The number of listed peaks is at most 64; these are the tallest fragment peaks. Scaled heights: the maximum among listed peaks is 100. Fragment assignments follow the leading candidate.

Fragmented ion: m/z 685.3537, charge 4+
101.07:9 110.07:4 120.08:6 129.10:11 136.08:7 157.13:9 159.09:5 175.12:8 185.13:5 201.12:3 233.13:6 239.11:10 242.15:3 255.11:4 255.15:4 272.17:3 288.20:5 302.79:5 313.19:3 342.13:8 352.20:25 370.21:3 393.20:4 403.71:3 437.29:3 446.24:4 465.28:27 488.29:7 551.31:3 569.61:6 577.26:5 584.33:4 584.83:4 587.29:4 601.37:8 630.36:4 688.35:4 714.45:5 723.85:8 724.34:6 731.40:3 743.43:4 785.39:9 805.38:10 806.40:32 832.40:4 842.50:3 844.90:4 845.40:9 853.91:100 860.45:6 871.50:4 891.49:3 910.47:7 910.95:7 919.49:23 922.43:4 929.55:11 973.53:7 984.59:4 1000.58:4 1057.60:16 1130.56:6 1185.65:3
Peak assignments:
y1	175.12
y2	272.17
y5	587.29
y6	688.35
y7	785.39
y7 2+	393.20
y10	1130.56
y12 2+	723.85
y13 2+	805.38
y14 2+	853.91
y14 3+	569.61
b2	239.11
b3	352.20
b4	465.28
b7	806.40
b7 2+	403.71
b8	919.49
y2-NH3	255.15
y14-H2O 2+	844.90
y14-NH3 2+	845.40
a4	437.29
PED internal	342.13
PYC[Carbamidomethyl]R internal	577.26
immonium H	110.07
immonium F	120.08
immonium Y	136.08
Assignment: THLIPEDILPYC[Carbamidomethyl]RPTFPTSNNPR, 99%
Modifications: carbamidomethylation on C12
Molecular formula: C122H188N34O36S
Calculated monoisotopic mass: 2737.3646 Da
Error: +7.7 ppm
Bond coverage: 14 of 22
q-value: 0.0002
Neutral mass: 2737.386 Da
Stretches of unproven order: T1-H2, P5-D7, C12-R13, P14-F16, S19-N21
Probable second peptide in the scan: ALQGASQIIAEIR (2+), giving b2 185.13, y2 288.20, b3 313.19, b4 370.21, y4 488.29, y5 601.37, y6 714.45, y8 929.55, y9 1000.58, y10 1057.60

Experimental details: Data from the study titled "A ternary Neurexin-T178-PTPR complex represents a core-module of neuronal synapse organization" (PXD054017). Organisms in this study: Mus musculus and Rattus norvegicus. Peptides were generated by digestion with trypsin. The experiment used HCD for fragmentation.